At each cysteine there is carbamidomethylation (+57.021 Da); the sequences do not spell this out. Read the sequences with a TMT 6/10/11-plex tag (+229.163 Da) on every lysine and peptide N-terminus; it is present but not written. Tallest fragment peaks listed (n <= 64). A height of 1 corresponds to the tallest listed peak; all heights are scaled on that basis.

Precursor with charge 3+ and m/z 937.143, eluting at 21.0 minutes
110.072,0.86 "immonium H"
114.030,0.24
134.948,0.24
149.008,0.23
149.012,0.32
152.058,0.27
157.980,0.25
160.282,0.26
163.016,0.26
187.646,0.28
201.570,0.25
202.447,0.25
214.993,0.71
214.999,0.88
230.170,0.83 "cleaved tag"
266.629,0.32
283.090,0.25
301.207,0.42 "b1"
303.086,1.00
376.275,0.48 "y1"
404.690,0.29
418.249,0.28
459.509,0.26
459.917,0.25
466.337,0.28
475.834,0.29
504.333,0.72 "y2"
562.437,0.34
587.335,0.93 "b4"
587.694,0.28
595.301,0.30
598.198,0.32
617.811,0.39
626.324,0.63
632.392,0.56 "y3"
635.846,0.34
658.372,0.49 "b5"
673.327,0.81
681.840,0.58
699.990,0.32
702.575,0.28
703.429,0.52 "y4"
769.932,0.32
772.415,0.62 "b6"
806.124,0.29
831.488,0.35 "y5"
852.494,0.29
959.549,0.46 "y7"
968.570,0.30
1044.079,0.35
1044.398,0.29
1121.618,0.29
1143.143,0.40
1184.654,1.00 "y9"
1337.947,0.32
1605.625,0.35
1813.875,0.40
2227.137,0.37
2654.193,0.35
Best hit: AASQANQM[Oxidation]NHQAQPQGAQAQQK
Match probability: 99%
Chemical formula: C109[13C]8H191N37[15N]2O39S | Monoisotopic mass: 2808.4091 Da | Source protein: Polyadenylate-binding protein (A1EAA0) | Precursor neutral mass: 2808.407 Da | Order taken from the database: A2-Q4, Q7-Q13, P14-Q15, G16-A17

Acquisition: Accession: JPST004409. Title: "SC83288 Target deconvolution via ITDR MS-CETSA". In terms of species, the sample is from Plasmodium falciparum. Live parasite cells treated with SC83288 dose series or DMSO, heat challenged, soluble proteins digested, TMT labelled (DMSO TMT131, highest dose TMT126), pooled, high-pH reversed-phase fractionated into 20 fractions, analysed on Q Exactive. The sample: run type: fraction series; material: live cells; treatment: SC83288 dose series and vehicle (DMSO); thermal challenge temperature: 37 °C; TMT channels: 10-point SC83288 concentration range and DMSO; fraction: 8. Protein digestion was performed with trypsin. The measurements used Q Exactive as the mass spectrometer and HCD for fragmentation.